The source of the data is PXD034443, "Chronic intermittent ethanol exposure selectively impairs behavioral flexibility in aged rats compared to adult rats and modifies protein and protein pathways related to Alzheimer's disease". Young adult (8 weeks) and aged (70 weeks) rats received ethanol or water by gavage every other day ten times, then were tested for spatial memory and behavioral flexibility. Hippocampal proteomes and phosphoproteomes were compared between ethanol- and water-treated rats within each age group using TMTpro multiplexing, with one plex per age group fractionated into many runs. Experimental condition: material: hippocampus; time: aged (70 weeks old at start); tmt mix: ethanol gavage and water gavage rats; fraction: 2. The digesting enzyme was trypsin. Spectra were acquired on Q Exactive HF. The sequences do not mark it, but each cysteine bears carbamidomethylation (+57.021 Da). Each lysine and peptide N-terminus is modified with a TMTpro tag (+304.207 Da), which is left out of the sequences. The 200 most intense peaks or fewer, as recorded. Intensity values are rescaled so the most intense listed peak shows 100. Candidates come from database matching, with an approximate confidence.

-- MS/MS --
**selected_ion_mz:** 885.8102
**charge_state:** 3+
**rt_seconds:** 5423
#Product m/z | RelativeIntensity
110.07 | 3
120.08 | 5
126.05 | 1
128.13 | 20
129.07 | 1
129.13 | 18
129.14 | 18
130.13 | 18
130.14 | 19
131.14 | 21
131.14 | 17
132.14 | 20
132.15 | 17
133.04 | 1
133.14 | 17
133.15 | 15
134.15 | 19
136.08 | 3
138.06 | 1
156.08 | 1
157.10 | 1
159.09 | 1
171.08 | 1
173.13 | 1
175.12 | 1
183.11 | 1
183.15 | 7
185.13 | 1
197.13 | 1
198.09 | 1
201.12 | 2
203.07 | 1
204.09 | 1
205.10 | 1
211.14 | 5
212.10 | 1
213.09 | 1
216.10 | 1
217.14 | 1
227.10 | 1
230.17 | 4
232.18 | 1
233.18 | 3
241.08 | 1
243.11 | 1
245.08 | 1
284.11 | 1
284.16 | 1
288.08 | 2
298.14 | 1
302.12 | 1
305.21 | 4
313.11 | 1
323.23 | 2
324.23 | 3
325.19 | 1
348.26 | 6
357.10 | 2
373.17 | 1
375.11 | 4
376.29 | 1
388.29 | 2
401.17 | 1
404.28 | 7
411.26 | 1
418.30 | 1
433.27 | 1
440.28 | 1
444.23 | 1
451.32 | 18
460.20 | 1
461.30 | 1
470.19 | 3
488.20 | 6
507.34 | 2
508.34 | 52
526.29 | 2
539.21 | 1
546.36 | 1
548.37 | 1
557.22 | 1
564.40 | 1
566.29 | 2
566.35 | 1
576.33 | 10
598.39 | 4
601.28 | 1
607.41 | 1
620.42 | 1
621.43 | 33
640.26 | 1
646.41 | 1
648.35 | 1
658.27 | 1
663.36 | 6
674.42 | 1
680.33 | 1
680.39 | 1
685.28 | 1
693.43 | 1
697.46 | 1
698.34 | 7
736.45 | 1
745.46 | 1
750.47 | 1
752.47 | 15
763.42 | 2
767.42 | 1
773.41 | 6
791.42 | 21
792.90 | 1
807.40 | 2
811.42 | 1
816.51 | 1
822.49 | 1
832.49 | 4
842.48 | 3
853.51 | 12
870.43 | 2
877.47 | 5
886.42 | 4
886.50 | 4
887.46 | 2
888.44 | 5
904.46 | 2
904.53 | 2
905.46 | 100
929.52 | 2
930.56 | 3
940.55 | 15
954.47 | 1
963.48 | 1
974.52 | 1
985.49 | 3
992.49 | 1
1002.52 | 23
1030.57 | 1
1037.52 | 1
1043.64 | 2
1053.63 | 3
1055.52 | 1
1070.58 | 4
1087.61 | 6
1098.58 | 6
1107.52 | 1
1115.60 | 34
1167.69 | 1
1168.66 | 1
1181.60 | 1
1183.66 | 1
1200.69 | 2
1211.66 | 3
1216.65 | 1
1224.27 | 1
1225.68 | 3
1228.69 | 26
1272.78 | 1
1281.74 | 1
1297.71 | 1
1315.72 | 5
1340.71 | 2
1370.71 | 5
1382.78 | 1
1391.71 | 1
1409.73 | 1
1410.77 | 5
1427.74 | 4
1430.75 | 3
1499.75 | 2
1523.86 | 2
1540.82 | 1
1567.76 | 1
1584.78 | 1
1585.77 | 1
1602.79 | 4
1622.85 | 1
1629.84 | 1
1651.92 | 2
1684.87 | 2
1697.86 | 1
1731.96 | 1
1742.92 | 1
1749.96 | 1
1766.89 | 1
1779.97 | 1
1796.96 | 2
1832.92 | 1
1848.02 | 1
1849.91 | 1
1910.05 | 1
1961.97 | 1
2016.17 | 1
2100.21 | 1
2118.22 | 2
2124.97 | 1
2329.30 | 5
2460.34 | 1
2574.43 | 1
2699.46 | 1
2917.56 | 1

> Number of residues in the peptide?
Its length is 20 residues.

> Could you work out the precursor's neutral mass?
2654.409 Da, calculated as (m/z − 1.00728) × 3.

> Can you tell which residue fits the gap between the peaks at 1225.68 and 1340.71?
The distance between the peaks is 115.03, which fits the residue mass of aspartate (D), 115.03.

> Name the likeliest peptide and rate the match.
VGDSQNPLLSDGDLSTMIGK
How sure: very high

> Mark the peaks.
tag reporter at 128.13; tag reporter at 129.13; tag reporter at 129.14; tag reporter at 130.13; tag reporter at 130.14; tag reporter at 131.14; tag reporter at 131.14; tag reporter at 132.14; tag reporter at 132.15; tag reporter at 133.14; tag reporter at 133.15; tag reporter at 134.15; LS-28 internal at 173.13; LS-18 internal at 183.11; PL-28 internal at 183.15; SQ-18 internal at 198.09; LS internal at 201.12; DS internal at 203.07; PL internal at 211.14; NP internal at 212.10; SQ internal at 216.10; QN internal at 243.11; DGD internal at 288.08; tag ion at 305.21; PLL internal at 324.23; NPL internal at 325.19; LSDG internal at 373.17; SDGD internal at 375.11; a1 at 376.29; DGDL internal at 401.17; b1 at 404.28; PLLS internal at 411.26; y1 at 451.32; b2 at 461.30; y2 at 508.34; PLLSD internal at 526.29; b3 at 576.33; y3 at 621.43; b4 at 663.36; y4 at 752.47; a5 at 763.42; b5-18 at 773.41; b5 at 791.42; y5 at 853.51; a6 at 877.47; b6-18 at 887.46; b6-17 at 888.44; b6 at 905.46; y6 at 940.55; a7 at 974.52; b7-17 at 985.49; b7 at 1002.52; y7 at 1053.63; a8 at 1087.61; b8-17 at 1098.58; b8 at 1115.60; y8 at 1168.66; a9 at 1200.69; b9-17 at 1211.66; y9 at 1225.68; b9 at 1228.69; b10-18 at 1297.71; b10 at 1315.72; y10 at 1340.71; y11-18 at 1409.73; y11 at 1427.74; b11 at 1430.75; y12 at 1540.82; b13-18 at 1584.78; b13-17 at 1585.77; b13 at 1602.79; b14-18 at 1697.86

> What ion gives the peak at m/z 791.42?
Ion: b5. m/z: 791.42. Corresponds to the first 5 residues (VGDSQ), charge 1+.

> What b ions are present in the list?
b1, b2, b3, b4, b5, b6, b7, b8, b9, b10, b11 and b13.

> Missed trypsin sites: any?
None present.

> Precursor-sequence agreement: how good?
We calculate m/z 885.8100, so the error is +0.2 ppm.